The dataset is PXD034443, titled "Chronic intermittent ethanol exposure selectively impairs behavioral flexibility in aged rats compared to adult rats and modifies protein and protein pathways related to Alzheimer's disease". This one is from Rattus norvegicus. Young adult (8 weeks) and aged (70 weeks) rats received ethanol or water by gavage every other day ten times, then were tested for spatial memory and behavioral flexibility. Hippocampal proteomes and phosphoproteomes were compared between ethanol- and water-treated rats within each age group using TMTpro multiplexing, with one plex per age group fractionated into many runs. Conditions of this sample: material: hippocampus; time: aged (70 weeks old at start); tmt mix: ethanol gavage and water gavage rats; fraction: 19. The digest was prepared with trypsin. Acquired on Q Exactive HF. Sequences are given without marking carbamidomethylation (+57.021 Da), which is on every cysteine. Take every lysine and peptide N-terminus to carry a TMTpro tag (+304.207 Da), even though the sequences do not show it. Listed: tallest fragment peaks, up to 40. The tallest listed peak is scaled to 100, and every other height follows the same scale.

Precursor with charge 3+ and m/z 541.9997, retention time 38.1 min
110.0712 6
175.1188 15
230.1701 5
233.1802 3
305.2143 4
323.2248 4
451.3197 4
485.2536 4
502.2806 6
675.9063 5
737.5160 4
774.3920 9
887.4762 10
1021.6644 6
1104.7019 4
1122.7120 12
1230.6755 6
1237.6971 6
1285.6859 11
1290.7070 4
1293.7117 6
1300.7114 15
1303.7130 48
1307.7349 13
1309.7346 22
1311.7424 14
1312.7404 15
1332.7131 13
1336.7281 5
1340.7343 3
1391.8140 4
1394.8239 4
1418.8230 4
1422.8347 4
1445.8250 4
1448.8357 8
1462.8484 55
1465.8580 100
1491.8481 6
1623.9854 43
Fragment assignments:
175.1188  y1
502.2806  y4
774.3920  y7
887.4762  y8
737.5160  b1
1021.6644  b4
1122.7120  b5
675.9063  b7++
485.2536  y4-NH3
1104.7019  b5-H2O
1623.9854  parent
305.2143  tag ion
Likeliest peptide: KIGNTPMVR
Match probability: 0.90
Modifications: only the fixed ones
Molecular formula: C59[13C]14H128N16[15N]4O18S
Calculated mass: 1622.9787 Da
Matched intensity: 24%
Backbone bonds with an ion: 6 of 8
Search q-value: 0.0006
Taxon: Rattus norvegicus
Measured neutral mass: 1622.977 Da
Residues the ladder does not order: G3-N4, P6-M7